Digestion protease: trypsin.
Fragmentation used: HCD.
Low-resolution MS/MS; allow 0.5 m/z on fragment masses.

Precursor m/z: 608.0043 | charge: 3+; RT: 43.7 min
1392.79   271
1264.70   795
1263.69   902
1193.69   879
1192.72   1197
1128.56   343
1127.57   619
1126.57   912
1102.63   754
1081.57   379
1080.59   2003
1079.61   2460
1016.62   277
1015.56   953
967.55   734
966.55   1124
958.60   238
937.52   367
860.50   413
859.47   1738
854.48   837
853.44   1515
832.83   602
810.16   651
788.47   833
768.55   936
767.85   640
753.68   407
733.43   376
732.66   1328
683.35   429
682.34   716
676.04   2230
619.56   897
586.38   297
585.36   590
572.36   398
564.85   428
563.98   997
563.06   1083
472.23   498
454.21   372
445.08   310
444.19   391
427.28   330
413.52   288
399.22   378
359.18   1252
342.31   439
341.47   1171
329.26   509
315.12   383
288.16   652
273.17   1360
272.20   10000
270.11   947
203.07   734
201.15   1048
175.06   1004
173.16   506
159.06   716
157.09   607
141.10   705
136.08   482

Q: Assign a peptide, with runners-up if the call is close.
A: {"GTEAIIIPYALHRDPR": "99%"}

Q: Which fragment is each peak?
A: 175.06 y1, 272.20 y2, 619.56 y10²⁺, 676.04 y11²⁺, 732.66 y12²⁺, 832.83 y14²⁺, 159.06 b2, 288.16 b3, 359.18 b4, 472.23 b5, 585.36 b6, 958.60 b9, 157.09 y1-H2O, 141.10 b2-H2O, 270.11 b3-H2O, 454.21 b5-H2O, 563.06 y9²⁺ or b11-H2O²⁺, 136.08 Y immonium, 586.38 b6 M+1